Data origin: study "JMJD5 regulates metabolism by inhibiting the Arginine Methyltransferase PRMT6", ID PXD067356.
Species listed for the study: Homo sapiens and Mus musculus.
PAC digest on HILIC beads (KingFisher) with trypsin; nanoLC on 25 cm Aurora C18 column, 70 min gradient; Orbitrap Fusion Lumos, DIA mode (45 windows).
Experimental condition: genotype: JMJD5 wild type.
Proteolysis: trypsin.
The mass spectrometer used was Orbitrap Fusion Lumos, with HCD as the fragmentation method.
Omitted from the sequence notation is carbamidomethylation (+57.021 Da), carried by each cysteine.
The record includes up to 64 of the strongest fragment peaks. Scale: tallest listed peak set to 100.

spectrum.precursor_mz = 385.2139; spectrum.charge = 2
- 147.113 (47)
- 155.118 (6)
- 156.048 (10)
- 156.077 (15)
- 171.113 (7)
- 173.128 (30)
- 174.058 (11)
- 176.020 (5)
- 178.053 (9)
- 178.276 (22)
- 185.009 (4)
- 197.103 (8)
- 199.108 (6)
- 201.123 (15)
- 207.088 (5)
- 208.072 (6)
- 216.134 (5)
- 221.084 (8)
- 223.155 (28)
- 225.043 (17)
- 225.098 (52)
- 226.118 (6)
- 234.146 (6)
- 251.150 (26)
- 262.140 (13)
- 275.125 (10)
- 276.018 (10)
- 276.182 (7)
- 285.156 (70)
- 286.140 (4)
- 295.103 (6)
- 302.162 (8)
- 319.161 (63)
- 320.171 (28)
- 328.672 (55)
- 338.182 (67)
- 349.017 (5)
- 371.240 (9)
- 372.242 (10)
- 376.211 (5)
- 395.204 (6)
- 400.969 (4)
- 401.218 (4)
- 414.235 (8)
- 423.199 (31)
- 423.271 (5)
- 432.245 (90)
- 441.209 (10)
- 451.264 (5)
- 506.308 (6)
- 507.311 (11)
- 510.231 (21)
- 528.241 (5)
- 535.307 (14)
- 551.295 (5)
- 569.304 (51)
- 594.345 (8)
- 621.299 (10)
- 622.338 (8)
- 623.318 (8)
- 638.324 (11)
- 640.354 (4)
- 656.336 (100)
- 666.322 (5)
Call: LSHIGDK (50%); LSHLGDK (50%)
Precursor neutral mass: 768.413 Da
Marked peaks under the best match: 147.113 is y1 | 262.140 is y2 | 319.161 is y3 | 432.245 is y4 | 569.304 is y5 | 285.156 is y5²⁺ | 656.336 is y6 | 328.672 is y6²⁺ | 201.123 is b2 | 338.182 is b3 | 451.264 is b4 | 623.318 is b6 | 414.235 is y4-H2O | 551.295 is y5-H2O | 638.324 is y6-H2O | 320.171 is b3-H2O | 173.128 is a2 | 423.271 is a4 | 376.211 is parent-H2O²⁺ | 171.113 is IG internal | 197.103 is SH-CO internal | 207.088 is SH-H2O internal | 223.155 is HI-CO internal | 225.098 is SH internal | 251.150 is HI internal | 286.140 is IGD internal | 395.204 is SHIG internal | 423.199 is HIGD internal